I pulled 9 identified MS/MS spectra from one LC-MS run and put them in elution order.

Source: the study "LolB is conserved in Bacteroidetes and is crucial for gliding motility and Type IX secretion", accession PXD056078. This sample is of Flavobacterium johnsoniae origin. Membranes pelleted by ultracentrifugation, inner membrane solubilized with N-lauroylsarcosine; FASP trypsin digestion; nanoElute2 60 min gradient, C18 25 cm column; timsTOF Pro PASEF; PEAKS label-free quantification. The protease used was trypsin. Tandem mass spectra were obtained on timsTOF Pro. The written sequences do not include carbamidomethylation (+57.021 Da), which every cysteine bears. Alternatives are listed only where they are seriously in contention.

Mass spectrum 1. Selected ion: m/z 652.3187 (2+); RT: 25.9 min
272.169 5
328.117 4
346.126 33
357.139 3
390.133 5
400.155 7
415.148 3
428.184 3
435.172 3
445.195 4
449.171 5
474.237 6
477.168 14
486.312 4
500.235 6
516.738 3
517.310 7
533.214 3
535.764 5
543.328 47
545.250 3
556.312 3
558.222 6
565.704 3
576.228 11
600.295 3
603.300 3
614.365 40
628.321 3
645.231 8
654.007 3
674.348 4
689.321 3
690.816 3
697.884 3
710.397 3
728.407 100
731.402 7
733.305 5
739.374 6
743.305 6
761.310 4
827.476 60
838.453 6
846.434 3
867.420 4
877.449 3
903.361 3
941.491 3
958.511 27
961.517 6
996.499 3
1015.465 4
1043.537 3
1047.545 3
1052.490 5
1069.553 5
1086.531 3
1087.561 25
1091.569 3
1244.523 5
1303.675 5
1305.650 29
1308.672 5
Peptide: SEEMVNAGTIPR
Match confidence: firm
Backbone bonds with an ion: 8 of 11
Marked peaks:
272.169 5 y2
328.117 4 b3-H2O
346.126 33 b3
357.139 3 ?
390.133 5 internal EEM
400.155 7 ?
415.148 3 ?
428.184 3 ?
435.172 3 ?
445.195 4 ?
449.171 5 a4
474.237 6 ?
477.168 14 b4
486.312 4 y4
500.235 6 ?
516.738 3 ?
517.310 7 ?
533.214 3 ?
535.764 5 y10-NH3^2
543.328 47 y5
545.250 3 ?
556.312 3 ?
558.222 6 b5-H2O
565.704 3 ?
576.228 11 b5
600.295 3 y11-NH3^2
603.300 3 ?
614.365 40 y6
628.321 3 ?
645.231 8 ?
654.007 3 ?
674.348 4 ?
689.321 3 ?
690.816 3 ?
697.884 3 ?
710.397 3 y7-H2O
728.407 100 y7
731.402 7 ?
733.305 5 ?
739.374 6 ?
743.305 6 b7-H2O
761.310 4 b7
827.476 60 y8
838.453 6 ?
846.434 3 ?
867.420 4 ?
877.449 3 ?
903.361 3 ?
941.491 3 y9-NH3
958.511 27 y9
961.517 6 ?
996.499 3 ?
1015.465 4 ?
1043.537 3 ?
1047.545 3 ?
1052.490 5 ?
1069.553 5 y10-H2O
1086.531 3 ?
1087.561 25 y10
1091.569 3 ?
1244.523 5 ?
1303.675 5 ?
1305.650 29 ?
1308.672 5 ?

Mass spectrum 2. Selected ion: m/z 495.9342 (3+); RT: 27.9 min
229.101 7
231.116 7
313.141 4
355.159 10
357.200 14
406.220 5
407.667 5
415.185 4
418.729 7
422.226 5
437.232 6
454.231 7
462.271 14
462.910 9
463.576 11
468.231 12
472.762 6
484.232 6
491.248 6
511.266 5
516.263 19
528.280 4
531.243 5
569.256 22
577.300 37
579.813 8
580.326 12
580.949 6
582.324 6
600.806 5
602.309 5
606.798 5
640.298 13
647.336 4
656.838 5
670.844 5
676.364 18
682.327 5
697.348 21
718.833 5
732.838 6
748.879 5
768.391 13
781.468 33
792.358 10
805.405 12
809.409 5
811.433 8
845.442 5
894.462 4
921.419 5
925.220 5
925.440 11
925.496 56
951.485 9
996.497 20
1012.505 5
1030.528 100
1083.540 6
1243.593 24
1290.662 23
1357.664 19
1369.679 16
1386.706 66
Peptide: VPMKPQEVDAPFK
Match confidence: firm
Backbone bonds with an ion: 7 of 12; Protein: Chromosomal replication initiator protein DnaA (dnaA, A0A1J7BZ45); Position in protein: 103-115; Organism: Flavobacterium johnsoniae
Marked peaks:
229.101 7 ?
231.116 7 ?
313.141 4 ?
355.159 10 internal PQE
357.200 14 ?
406.220 5 ?
407.667 5 ?
415.185 4 internal EVDA
418.729 7 ?
422.226 5 ?
437.232 6 ?
454.231 7 internal PQEV
462.271 14 y4
462.910 9 y12^3
463.576 11 ?
468.231 12 ?
472.762 6 ?
484.232 6 ?
491.248 6 ?
511.266 5 ?
516.263 19 ?
528.280 4 ?
531.243 5 ?
569.256 22 internal PQEVD
577.300 37 y5
579.813 8 y10^2
580.326 12 ?
580.949 6 ?
582.324 6 ?
600.806 5 ?
602.309 5 ?
606.798 5 ?
640.298 13 internal PQEVDA
647.336 4 ?
656.838 5 ?
670.844 5 ?
676.364 18 y6
682.327 5 ?
697.348 21 ?
718.833 5 ?
732.838 6 ?
748.879 5 ?
768.391 13 ?
781.468 33 ?
792.358 10 ?
805.405 12 y7
809.409 5 ?
811.433 8 ?
845.442 5 ?
894.462 4 ?
921.419 5 ?
925.220 5 ?
925.440 11 ?
925.496 56 ?
951.485 9 ?
996.497 20 ?
1012.505 5 y9-H2O
1030.528 100 y9
1083.540 6 ?
1243.593 24 ?
1290.662 23 ?
1357.664 19 ?
1369.679 16 y12-NH3
1386.706 66 y12

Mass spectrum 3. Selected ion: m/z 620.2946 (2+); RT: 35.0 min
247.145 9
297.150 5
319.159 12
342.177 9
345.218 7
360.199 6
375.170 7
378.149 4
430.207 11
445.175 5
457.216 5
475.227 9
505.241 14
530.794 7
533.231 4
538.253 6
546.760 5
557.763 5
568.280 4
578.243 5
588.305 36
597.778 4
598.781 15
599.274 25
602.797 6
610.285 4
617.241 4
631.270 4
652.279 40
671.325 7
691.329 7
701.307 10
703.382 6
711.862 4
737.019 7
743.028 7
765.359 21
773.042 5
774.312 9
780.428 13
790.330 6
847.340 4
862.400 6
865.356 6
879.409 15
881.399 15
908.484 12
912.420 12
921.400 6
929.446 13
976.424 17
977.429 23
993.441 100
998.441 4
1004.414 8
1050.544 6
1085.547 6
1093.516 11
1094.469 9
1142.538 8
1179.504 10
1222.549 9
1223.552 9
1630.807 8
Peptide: FVNNLM[Oxidation]WDGK
Match confidence: firm
Backbone bonds with an ion: 7 of 9; Protein: Small ribosomal subunit protein uS7 (rpsG, A5FMY4); Position in protein: 25-34; Organism: Flavobacterium johnsoniae
Marked peaks:
247.145 9 b2
297.150 5 ?
319.159 12 y3
342.177 9 internal NNL
345.218 7 ?
360.199 6 ?
375.170 7 internal NLM[Oxidation]
378.149 4 ?
430.207 11 ?
445.175 5 ?
457.216 5 b4-H2O
475.227 9 b4
505.241 14 y4
530.794 7 ?
533.231 4 ?
538.253 6 y9-NH3^2
546.760 5 y9^2
557.763 5 ?
568.280 4 ?
578.243 5 ?
588.305 36 b5
597.778 4 ?
598.781 15 ?
599.274 25 ?
602.797 6 ?
610.285 4 ?
617.241 4 ?
631.270 4 ?
652.279 40 y5
671.325 7 ?
691.329 7 ?
701.307 10 ?
703.382 6 ?
711.862 4 ?
737.019 7 ?
743.028 7 ?
765.359 21 y6
773.042 5 ?
774.312 9 ?
780.428 13 ?
790.330 6 ?
847.340 4 ?
862.400 6 ?
865.356 6 ?
879.409 15 y7
881.399 15 ?
908.484 12 ?
912.420 12 ?
921.400 6 ?
929.446 13 y8-CH4SO
976.424 17 y8-NH3
977.429 23 ?
993.441 100 y8
998.441 4 ?
1004.414 8 ?
1050.544 6 ?
1085.547 6 ?
1093.516 11 ?
1094.469 9 ?
1142.538 8 ?
1179.504 10 ?
1222.549 9 ?
1223.552 9 ?
1630.807 8 ?

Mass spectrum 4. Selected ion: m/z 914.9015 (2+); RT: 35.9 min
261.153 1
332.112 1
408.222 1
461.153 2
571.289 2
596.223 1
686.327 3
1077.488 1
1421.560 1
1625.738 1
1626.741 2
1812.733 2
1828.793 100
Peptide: SDEEYKYIDDYFNK
Match confidence: good
Backbone bonds with an ion: 8 of 13
Marked peaks:
261.153 1 y2
332.112 1 b3
408.222 1 y3
461.153 2 b4
571.289 2 y4
596.223 1 ?
686.327 3 y5
1077.488 1 y8
1421.560 1 b11
1625.738 1 ?
1626.741 2 y12
1812.733 2 ?
1828.793 100 prec

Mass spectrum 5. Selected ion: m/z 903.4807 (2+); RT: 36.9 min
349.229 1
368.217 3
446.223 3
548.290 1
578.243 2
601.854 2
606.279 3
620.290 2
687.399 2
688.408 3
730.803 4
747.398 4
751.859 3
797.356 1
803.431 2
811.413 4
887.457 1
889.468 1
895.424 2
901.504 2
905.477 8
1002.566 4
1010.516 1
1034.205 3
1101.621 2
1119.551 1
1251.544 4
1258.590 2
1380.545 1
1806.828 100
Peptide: AIEYEVVTVDLKPDSK
Match confidence: good
Backbone bonds with an ion: 7 of 15; Protein: 3-isopropylmalate dehydrogenase (leuB, A5FFY7); Position in protein: 321-336; Organism: Flavobacterium johnsoniae
Marked peaks:
349.229 1 ?
368.217 3 ?
446.223 3 y4
548.290 1 ?
578.243 2 ?
601.854 2 ?
606.279 3 b5
620.290 2 ?
687.399 2 y6
688.408 3 ?
730.803 4 ?
747.398 4 ?
751.859 3 ?
797.356 1 ?
803.431 2 ?
811.413 4 y14^2
887.457 1 b8-H2O
889.468 1 ?
895.424 2 ?
901.504 2 y8
905.477 8 b8
1002.566 4 y9
1010.516 1 ?
1034.205 3 ?
1101.621 2 y10
1119.551 1 b10
1251.544 4 ?
1258.590 2 ?
1380.545 1 ?
1806.828 100 ?

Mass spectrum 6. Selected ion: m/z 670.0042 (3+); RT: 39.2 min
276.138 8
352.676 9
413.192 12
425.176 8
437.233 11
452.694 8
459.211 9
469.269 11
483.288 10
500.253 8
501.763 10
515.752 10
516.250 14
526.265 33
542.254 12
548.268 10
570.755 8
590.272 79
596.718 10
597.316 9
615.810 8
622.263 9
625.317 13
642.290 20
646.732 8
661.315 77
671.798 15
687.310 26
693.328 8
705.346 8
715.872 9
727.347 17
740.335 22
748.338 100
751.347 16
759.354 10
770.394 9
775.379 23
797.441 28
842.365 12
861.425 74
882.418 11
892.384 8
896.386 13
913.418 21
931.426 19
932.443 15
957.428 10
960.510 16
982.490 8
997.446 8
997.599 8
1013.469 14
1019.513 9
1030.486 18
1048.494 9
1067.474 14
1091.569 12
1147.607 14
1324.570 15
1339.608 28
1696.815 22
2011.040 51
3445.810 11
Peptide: GFANSNLASSVVLSAGM[Oxidation]NPR
Match confidence: good
Backbone bonds with an ion: 7 of 19; Protein: Uncharacterized protein (SAMN05444388_11124, A0A1M5T826); Position in protein: 178-197; Organism: Flavobacterium johnsoniae
Marked peaks:
276.138 8 b3
352.676 9 ?
413.192 12 ?
425.176 8 ?
437.233 11 ?
452.694 8 ?
459.211 9 ?
469.269 11 ?
483.288 10 ?
500.253 8 ?
501.763 10 ?
515.752 10 ?
516.250 14 ?
526.265 33 ?
542.254 12 ?
548.268 10 ?
570.755 8 ?
590.272 79 y5
596.718 10 ?
597.316 9 y6-CH4SO
615.810 8 ?
622.263 9 ?
625.317 13 ?
642.290 20 ?
646.732 8 ?
661.315 77 y6
671.798 15 ?
687.310 26 b7-NH3
693.328 8 ?
705.346 8 ?
715.872 9 ?
727.347 17 ?
740.335 22 ?
748.338 100 y7
751.347 16 ?
759.354 10 ?
770.394 9 ?
775.379 23 b8
797.441 28 ?
842.365 12 ?
861.425 74 y8
882.418 11 ?
892.384 8 ?
896.386 13 ?
913.418 21 ?
931.426 19 b10-H2O
932.443 15 ?
957.428 10 ?
960.510 16 y9
982.490 8 ?
997.446 8 ?
997.599 8 ?
1013.469 14 ?
1019.513 9 ?
1030.486 18 b11-H2O
1048.494 9 b11
1067.474 14 ?
1091.569 12 ?
1147.607 14 ?
1324.570 15 ?
1339.608 28 ?
1696.815 22 ?
2011.040 51 ?
3445.810 11 ?

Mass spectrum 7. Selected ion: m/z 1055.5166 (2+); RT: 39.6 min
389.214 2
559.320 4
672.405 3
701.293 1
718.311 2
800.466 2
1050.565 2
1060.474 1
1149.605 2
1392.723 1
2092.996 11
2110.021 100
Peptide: LGDNNGFGGEVSYQLGLNQK
Match confidence: good
Backbone bonds with an ion: 6 of 19
Marked peaks:
389.214 2 y3
559.320 4 y5
672.405 3 y6
701.293 1 b7-NH3
718.311 2 b7
800.466 2 y7
1050.565 2 y9
1060.474 1 b11
1149.605 2 ?
1392.723 1 y13
2092.996 11 ?
2110.021 100 prec

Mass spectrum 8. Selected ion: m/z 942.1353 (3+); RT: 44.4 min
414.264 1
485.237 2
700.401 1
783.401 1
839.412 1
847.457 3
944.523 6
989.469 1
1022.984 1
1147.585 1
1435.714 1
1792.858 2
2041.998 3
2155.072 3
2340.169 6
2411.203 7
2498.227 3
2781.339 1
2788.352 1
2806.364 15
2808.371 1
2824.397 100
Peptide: GPTASAGQLGATHSQALENWFANTPGLK
Match confidence: good
Backbone bonds with an ion: 10 of 27
Marked peaks:
414.264 1 y4
485.237 2 b6
700.401 1 y7
783.401 1 b9
839.412 1 b18^2
847.457 3 y8
944.523 6 ?
989.469 1 b20^2
1022.984 1 ?
1147.585 1 y10
1435.714 1 b16
1792.858 2 ?
2041.998 3 y19
2155.072 3 y20
2340.169 6 y22
2411.203 7 y23
2498.227 3 y24
2781.339 1 ?
2788.352 1 ?
2806.364 15 ?
2808.371 1 ?
2824.397 100 prec

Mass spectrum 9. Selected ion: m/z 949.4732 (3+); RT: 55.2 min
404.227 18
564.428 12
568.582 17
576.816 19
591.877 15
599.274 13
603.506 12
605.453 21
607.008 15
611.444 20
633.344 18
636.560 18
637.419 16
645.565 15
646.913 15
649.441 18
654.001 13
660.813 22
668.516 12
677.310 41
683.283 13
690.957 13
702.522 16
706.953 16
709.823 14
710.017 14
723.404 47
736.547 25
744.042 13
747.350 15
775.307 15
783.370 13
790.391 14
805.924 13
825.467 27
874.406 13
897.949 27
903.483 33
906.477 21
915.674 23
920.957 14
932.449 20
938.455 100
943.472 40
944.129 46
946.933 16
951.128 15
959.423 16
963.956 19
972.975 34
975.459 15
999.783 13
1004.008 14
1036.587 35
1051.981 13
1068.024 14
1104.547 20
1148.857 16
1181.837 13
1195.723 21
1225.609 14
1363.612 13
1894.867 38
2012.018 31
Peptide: TPNSPIITIVDNFNTDNSIIENEGTK
Match confidence: good
Backbone bonds with an ion: 7 of 25; Protein: prolyl oligopeptidase (SAMN05444388_101632, A0A1M5GZK3); Position in protein: 276-301; Organism: Flavobacterium johnsoniae
Marked peaks:
404.227 18 ?
564.428 12 ?
568.582 17 ?
576.816 19 ?
591.877 15 ?
599.274 13 ?
603.506 12 ?
605.453 21 ?
607.008 15 ?
611.444 20 ?
633.344 18 ?
636.560 18 ?
637.419 16 ?
645.565 15 ?
646.913 15 ?
649.441 18 ?
654.001 13 ?
660.813 22 y12^2
668.516 12 ?
677.310 41 y6
683.283 13 ?
690.957 13 ?
702.522 16 ?
706.953 16 ?
709.823 14 ?
710.017 14 ?
723.404 47 b7
736.547 25 ?
744.042 13 ?
747.350 15 ?
775.307 15 ?
783.370 13 ?
790.391 14 y7
805.924 13 ?
825.467 27 ?
874.406 13 ?
897.949 27 ?
903.483 33 y8
906.477 21 ?
915.674 23 ?
920.957 14 ?
932.449 20 ?
938.455 100 ?
943.472 40 prec-H2O^3
944.129 46 ?
946.933 16 y17-NH3^2
951.128 15 ?
959.423 16 ?
963.956 19 ?
972.975 34 ?
975.459 15 ?
999.783 13 ?
1004.008 14 ?
1036.587 35 b10
1051.981 13 ?
1068.024 14 ?
1104.547 20 y10
1148.857 16 ?
1181.837 13 ?
1195.723 21 ?
1225.609 14 ?
1363.612 13 ?
1894.867 38 ?
2012.018 31 ?